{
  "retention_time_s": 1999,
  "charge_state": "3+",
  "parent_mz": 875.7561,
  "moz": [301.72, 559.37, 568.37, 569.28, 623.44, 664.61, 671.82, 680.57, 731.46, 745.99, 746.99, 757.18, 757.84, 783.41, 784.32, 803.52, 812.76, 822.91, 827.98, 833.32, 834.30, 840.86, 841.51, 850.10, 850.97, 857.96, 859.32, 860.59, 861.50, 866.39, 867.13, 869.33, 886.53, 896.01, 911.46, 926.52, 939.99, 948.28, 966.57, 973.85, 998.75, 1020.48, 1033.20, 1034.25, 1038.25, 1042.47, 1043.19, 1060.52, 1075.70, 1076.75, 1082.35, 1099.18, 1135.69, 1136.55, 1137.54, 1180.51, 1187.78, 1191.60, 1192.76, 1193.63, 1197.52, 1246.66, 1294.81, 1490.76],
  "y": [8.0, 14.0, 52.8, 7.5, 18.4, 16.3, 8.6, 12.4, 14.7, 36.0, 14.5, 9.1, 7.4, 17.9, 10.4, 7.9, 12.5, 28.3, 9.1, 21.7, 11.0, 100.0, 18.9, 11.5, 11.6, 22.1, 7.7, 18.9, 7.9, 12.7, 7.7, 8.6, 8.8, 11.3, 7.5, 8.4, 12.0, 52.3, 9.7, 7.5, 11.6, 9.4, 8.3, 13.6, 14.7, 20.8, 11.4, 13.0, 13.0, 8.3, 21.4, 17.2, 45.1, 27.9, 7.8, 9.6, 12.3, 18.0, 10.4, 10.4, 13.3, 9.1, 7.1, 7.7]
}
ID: ISC(+57.02)LSAVETVNANMPDGYDAAVLSK [high]
Molecular formula: C111H181N29O40S2; Share of listed intensity explained: 37%; Bonds covered: 9 of 24; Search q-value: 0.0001; Precursor neutral mass: 2624.246 Da
Matched peaks: 568.37: y11++ | 623.44: b12++ | 680.57: b13++ | 731.46: b7 | 745.99: b14++ | 783.41: y15++ | 833.32: y16++ | 860.59: b8 | 861.50: b8 iso1 | 866.39: y8 | 948.28: y18++ | 1033.20: y20++ | 1060.52: b10 | 1135.69: y11 | 1136.55: y11 iso1 | 1187.78: b23-H2O++ | 1490.76: b14

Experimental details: Material from Eubacterium limosum was analysed. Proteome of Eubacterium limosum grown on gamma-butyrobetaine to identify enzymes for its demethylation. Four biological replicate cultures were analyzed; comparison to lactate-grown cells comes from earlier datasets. Sample conditions: strain: ATCC 8486; genome: CP019962.1; material: cells; treatment: gamma-butyrobetaine as growth substrate; dose: 50 mM; medium: defined anaerobic low salt medium. Enzymatic digestion was performed using trypsin. Instrument used: Orbitrap Fusion. The fragment scans are low resolution (about ±0.5 m/z).